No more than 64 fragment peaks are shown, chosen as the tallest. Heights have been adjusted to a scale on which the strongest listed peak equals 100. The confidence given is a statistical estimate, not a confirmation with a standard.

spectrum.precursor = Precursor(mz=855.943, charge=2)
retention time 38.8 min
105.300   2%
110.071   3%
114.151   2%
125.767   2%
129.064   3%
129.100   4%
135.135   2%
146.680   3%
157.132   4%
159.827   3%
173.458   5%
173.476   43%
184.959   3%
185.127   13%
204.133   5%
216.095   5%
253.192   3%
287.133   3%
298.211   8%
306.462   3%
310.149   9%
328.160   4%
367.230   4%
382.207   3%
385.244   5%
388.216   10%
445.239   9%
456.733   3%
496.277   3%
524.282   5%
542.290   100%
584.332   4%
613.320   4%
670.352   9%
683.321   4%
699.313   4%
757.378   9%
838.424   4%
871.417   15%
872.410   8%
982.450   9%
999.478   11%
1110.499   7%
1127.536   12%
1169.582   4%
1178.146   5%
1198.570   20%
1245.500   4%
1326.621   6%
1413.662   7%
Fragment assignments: y2 +GK 204.133, y4 +PS 388.216, y5 +G 445.239, y6 +P 542.290, y7 +A 613.320, y8 +G 670.352, y9 +S 757.378, y10 +N 871.417, y11 +Q 999.478, y12 +Q 1127.536, y13 +A 1198.570, y14 +Q 1326.621, y15 +S 1413.662, b2 +LA 185.127, b3 +L 298.211, b4 +S 385.244, b6 +QA 584.332, b12 1169.582, y1-H2O 129.100, y6-H2O 524.282, y11-NH3 982.450, y12-NH3 1110.499, b4-H2O 367.230, b5-NH3 496.277, a2 157.132, int GA 129.064, int SQ 216.095, int SQA 287.133, int QAQ 328.160
Proposed sequence: LALSQAQQNSGAPGPSGK, 99%
Matched intensity: 72% | Backbone bonds with an ion: 14 of 17 | Protein: Luc7 3 (ROHU_029599, A0A498LY40) | Location: 107-124 | Order taken from the database: L1-A2, P15-S16, G17-K18

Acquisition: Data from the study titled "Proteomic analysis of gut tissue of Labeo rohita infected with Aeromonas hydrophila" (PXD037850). Species: Labeo rohita. Protease: trypsin. The measurements used Orbitrap Fusion as the mass spectrometer and HCD for fragmentation.